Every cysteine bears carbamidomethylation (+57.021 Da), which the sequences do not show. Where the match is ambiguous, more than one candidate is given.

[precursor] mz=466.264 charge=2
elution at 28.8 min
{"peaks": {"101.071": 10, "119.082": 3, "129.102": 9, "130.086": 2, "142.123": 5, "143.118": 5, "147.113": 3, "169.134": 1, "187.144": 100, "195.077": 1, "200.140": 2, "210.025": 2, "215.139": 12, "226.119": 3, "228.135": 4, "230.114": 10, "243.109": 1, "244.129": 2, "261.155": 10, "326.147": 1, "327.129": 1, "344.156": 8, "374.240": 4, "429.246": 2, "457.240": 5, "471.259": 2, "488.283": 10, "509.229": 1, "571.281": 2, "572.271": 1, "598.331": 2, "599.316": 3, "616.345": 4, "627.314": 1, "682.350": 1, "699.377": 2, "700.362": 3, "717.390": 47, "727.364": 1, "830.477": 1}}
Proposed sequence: TITQNLNK
Chance of being right: 99%
Monoisotopic mass: 930.5134 Da | Bond coverage: 7 of 7 | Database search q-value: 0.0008 | Measured neutral mass: 930.513 Da | Residues whose order the peaks leave open: none
Assigned peaks: 101.071 imm. Q | 129.102 y1-H2O | 130.086 y1-NH3 | 147.113 y1 | 187.144 a2 | 200.140 NL-CO internal | 215.139 b2 | 228.135 NL internal | 230.114 TQ internal | 243.109 QN internal | 244.129 y2-NH3 | 261.155 y2 | 326.147 TQN-H2O internal | 344.156 TQN internal | 374.240 y3 | 457.240 ITQN internal | 471.259 y4-NH3 | 488.283 y4 | 599.316 y5-NH3 | 616.345 y5 | 699.377 y6-H2O | 700.362 y6-NH3 | 717.390 y6 | 830.477 y7

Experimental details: The digesting enzyme was trypsin. Instrument: Q Exactive (fragmentation by HCD).